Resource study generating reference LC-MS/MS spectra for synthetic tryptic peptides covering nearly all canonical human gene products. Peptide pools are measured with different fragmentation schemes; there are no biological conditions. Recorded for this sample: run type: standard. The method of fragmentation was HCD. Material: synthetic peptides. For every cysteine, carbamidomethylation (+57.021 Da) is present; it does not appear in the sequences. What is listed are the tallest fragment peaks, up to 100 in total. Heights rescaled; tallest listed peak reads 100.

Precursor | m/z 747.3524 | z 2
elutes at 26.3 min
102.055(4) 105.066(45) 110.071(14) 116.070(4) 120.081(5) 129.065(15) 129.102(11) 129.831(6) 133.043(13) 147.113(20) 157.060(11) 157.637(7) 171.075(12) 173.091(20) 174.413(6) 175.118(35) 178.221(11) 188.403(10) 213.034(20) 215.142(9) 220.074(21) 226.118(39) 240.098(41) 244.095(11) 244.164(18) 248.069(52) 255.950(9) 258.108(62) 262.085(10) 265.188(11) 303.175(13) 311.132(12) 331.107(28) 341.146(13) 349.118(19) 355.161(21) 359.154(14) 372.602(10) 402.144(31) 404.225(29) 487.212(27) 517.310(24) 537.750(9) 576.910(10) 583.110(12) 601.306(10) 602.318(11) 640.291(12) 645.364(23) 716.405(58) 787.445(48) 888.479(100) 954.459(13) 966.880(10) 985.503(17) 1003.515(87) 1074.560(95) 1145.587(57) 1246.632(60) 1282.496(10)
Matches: {"SCTAADTAAQITQR": "99%"}
Mods: only the fixed ones
Monoisotopic mass: 1492.6940 Da
Mass error: -2.5 ppm
Share of listed intensity explained: 64%
Bonds covered: 12 of 13
Neutral mass: 1492.690 Da
Labelled peaks: 175.12 y1, 303.18 y2, 404.23 y3, 517.31 y4, 645.36 y5, 716.41 y6, 787.45 y7, 888.48 y8, 1003.52 y9, 1074.56 y10, 1145.59 y11, 1246.63 y12, 248.07 b2, 349.12 b3, 985.50 y9-H2O, 331.11 b3-H2O, 402.14 b4-H2O, 220.07 a2, 173.09 TA internal, 258.11 AAD internal, 262.09 CT internal, 359.15 TAAD internal, 133.04 imm C(cam)